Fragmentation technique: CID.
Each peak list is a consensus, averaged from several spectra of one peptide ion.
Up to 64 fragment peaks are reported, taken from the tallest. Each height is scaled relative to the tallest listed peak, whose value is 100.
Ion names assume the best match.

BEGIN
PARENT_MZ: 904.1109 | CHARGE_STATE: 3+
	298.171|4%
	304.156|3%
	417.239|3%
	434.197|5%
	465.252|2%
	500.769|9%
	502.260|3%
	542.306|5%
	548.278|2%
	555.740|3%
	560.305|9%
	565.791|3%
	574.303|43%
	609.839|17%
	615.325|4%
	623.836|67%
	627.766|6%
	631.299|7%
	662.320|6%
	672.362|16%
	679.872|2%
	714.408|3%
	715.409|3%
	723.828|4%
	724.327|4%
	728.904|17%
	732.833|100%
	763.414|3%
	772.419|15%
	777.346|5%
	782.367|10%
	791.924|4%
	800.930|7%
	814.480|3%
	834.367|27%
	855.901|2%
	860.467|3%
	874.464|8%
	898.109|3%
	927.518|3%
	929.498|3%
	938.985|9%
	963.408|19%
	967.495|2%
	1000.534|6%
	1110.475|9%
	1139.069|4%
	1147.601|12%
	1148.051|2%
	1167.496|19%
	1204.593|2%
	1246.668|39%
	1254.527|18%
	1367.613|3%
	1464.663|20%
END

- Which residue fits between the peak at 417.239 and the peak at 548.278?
  The separation is 131.039, consistent with methionine (M) at residue mass 131.040.

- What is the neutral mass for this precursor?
  It is 2709.311 Da, since (m/z − 1.00728) × 3 gives that value.

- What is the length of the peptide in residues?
  Its length is 24 residues.

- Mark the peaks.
  int(PIS) 298.17
y(2) 304.16
y(3) 417.24
b(4) 434.20
b(8)++ 465.25
b(9)++ 500.77
int(PISGF) 502.26
y(4) 548.28
y(9)++ 555.74
b(10)-NH3++ 565.79
b(10)++ 574.30
b(11)-NH3++ 615.33
b(11)++ 623.84
y(11)++ 627.77
int(PISGFE) 631.30
y(5) 662.32
b(12)++ 672.36
y(13)-H2O++ 723.83
y(13)-NH3++ 724.33
b(13)++ 728.90
y(13)++ 732.83
b(14)-H2O++ 763.41
b(14)++ 772.42
y(6) 777.35
y(14)++ 782.37
b(15)-H2O++ 791.92
b(15)++ 800.93
y(7) 834.37
y(15)++ 855.90
b(16)++ 874.46
precursor-H2O+++ 898.11
b(8) 929.50
b(17)++ 938.99
y(8) 963.41
b(18)++ 967.50
b(9) 1000.53
y(9) 1110.48
y(20)++ 1139.07
b(10) 1147.60
y(10) 1167.50
b(11) 1246.67
y(11) 1254.53
y(12) 1367.61
y(13) 1464.66

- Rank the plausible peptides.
  VGYNPDK[+42.0106]IAFVPISGFEGDNMIER, probable; else [+42.0106]-VGYNPDKIAFVPISGFEGDNMIER, outside chance
Too few site-determining ions to place the modification firmly.

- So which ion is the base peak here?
  The identity of the m/z 732.833 peak is y(13)++: the last 13 residues (PISGFEGDNMIER), charge 2+.